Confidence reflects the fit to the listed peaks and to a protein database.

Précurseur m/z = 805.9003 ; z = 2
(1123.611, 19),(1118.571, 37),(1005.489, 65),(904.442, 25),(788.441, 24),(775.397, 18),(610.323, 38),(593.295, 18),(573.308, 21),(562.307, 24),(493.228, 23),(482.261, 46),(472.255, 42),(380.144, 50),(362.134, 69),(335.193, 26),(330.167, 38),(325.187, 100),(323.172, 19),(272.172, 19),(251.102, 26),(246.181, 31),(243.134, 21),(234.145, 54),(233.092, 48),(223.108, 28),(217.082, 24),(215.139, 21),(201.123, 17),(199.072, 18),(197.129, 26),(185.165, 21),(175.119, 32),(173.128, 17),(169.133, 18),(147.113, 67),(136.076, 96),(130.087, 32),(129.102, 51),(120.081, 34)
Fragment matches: 129.102 (y1-H2O) | 130.087 (y1-NH3) | 136.076 (immonium Y) | 147.113 (y1) | 173.128 (IS-CO internal) | 197.129 (LT-H2O internal) | 199.072 (SE-H2O internal) | 201.123 (IS internal) | 215.139 (LT internal) | 217.082 (SE internal) | 223.108 (a2) | 233.092 (b2-H2O) | 234.145 (y2) | 243.134 (EL internal) | 251.102 (b2) | 330.167 (SEL internal) | 362.134 (b3-H2O) | 380.144 (b3) | 493.228 (b4) | 775.397 (y7) | 904.442 (y8) | 1005.489 (y9) | 1118.571 (y10)
Ranking: {"YSELLTEDNAQISK": 0.99}
Modified residues: none; Theoretical neutral mass: 1609.7835 Da; Share of listed intensity explained: 62%; Cleavages seen: 8 of 13; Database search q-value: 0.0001; Protein match: Tetratricopeptide repeat protein 38 (CELE_Y54G11A.4, Q9XW02); Protein positions: 352-365; Taxon: Caenorhabditis elegans; Measured neutral mass: 1609.786 Da

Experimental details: Organisms in this study: Caenorhabditis elegans and Homo sapiens. Protease: trypsin. Run on Q Exactive HF, fragmented with HCD.